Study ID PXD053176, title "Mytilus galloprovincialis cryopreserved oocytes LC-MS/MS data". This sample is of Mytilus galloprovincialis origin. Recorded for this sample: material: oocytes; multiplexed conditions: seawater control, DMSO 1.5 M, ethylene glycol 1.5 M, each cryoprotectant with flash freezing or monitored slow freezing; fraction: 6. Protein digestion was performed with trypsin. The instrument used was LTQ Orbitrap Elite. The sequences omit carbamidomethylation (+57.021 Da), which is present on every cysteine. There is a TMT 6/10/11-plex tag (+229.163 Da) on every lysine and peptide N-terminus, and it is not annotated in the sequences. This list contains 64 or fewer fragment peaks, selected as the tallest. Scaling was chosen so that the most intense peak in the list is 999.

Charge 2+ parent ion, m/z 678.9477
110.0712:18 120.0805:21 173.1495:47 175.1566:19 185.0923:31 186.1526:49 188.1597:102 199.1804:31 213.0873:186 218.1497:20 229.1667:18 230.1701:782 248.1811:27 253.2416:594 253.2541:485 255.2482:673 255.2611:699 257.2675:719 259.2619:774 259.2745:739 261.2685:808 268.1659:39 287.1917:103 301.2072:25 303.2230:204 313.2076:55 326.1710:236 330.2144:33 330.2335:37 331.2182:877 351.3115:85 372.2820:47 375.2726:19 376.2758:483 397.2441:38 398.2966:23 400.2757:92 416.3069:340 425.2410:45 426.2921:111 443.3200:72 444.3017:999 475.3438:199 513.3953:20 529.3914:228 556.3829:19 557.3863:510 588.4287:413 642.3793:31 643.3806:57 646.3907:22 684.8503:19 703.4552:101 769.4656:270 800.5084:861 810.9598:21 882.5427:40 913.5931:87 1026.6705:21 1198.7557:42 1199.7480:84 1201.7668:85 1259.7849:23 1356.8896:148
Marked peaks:
  185.0923 PD-CO internal
  213.0873 PD internal
  230.1701 cleaved tag
  303.2230 a1
  326.1710 IPD internal
  331.2182 b1
  376.2758 y1
  416.3069 a2
  425.2410 PDLV internal
  426.2921 b2-H2O
  444.3017 b2
  475.3438 y2
  529.3914 a3
  557.3863 b3
  588.4287 y3
  703.4552 y4
  769.4656 b5
  800.5084 y5
  882.5427 b6
  913.5931 y6
  1026.6705 y7
  1356.8896 precursor
Hits:
1. TLIPDLVK | 0.99
Mods: only the fixed ones; Monoisotopic mass: 1355.8794 Da; Share of listed intensity explained: 51%; Bonds covered: 7 of 7; Protein: methylmalonyl-CoA mutase (MGAL_10B076692, A0A8B6HIH7); Protein positions: 675-682; Taxon: Mytilus galloprovincialis